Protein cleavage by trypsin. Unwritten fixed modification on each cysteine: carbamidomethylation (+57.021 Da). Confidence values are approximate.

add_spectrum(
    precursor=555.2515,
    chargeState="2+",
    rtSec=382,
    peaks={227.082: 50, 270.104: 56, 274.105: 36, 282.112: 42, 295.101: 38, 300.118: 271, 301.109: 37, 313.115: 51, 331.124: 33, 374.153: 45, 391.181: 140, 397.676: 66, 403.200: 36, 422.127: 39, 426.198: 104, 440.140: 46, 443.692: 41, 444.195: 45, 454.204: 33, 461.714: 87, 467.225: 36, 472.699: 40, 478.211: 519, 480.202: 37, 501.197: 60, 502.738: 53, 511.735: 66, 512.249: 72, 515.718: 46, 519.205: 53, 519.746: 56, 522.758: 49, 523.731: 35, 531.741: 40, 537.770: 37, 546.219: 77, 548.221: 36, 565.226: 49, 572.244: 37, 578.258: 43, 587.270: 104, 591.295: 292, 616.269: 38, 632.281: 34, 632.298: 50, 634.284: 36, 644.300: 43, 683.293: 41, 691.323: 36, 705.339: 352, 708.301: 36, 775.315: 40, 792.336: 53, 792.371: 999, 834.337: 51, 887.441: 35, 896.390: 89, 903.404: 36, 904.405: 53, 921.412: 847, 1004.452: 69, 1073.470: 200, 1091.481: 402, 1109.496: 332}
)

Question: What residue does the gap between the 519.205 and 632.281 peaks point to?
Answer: Subtraction gives 113.076, which matches the residue mass of leucine or isoleucine (L/I) (113.084).

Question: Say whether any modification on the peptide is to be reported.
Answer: None.

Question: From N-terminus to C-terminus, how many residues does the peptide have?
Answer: It contains 10 residues.

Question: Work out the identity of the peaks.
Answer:
mz,ion
391.18,y3
478.21,y4
591.30,y5
705.34,y6
792.37,y7
921.41,y8
511.74,y9^2
519.21,b5
632.28,b6
834.34,b8
374.15,y3-17
903.40,y8-18
1004.45,y9-18
502.74,y9-18^2
300.12,b3-18
501.20,b5-18
1109.50,precursor
313.12,internal-ESN-18
331.12,internal-ESN

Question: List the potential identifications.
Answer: STESNISDEK [confident]

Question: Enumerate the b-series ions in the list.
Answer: b5, b6 and b8.

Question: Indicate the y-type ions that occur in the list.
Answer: y3, y4, y5, y6, y7, y8 and y9.

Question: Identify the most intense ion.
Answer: The peak at m/z 792.371 comes from y7, that is, the last 7 residues (SNISDEK), charge 1+.

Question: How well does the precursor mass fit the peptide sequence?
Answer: The error is 0.0 ppm relative to the theoretical m/z of 555.2515.